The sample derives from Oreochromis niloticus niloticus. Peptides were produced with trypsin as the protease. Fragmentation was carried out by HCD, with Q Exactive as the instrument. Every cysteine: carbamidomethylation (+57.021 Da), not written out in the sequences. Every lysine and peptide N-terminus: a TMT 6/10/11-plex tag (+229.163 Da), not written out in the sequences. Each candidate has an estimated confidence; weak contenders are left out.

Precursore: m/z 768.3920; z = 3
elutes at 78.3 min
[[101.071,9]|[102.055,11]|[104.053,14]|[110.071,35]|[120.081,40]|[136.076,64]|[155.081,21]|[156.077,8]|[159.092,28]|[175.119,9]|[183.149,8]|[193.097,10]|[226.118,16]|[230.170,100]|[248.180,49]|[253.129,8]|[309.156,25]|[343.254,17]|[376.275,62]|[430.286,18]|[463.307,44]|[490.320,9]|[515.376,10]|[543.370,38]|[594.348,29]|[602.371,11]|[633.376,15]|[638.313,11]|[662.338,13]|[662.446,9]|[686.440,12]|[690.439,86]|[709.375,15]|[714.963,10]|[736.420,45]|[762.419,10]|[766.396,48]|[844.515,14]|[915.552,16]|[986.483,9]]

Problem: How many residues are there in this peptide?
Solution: The peptide has 18 residues.

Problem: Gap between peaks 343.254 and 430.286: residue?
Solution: The difference is 87.032, which corresponds to serine (S), residue mass 87.032.

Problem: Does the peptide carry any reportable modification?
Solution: No modification to report.

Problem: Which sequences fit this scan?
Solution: LSLFPGATEGDGYGDMSK 0.99

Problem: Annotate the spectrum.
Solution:
- y1 +K, 376.275
- y2 +S, 463.307
- y3 +M, 594.348
- y4 +D, 709.375
- y5 +G, 766.396
- y7 +GY, 986.483
- b1 +L, 343.254
- b2 +S, 430.286
- b3 +L, 543.370
- b4 +F, 690.439
- b6 +PG, 844.515
- b7 +A, 915.552
- a3, 515.376
- a4, 662.446
- internal PG, 155.081
- internal PGA, 226.118
- immonium E, 102.055
- immonium M, 104.053
- immonium F, 120.081
- immonium Y, 136.076
- intact tag, 230.170

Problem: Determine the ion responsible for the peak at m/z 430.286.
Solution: m/z 430.286 = b2; the first 2 residues (LS), charge 1+.

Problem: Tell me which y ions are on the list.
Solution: y1, y2, y3, y4, y5 and y7.

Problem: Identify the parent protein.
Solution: Vacuolar protein sorting 13 homolog C (VPS13C, I3J5B0), residues 1054 to 1071.

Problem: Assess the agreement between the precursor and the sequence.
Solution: That is an error of -0.7 ppm, since the calculated m/z is 768.3925.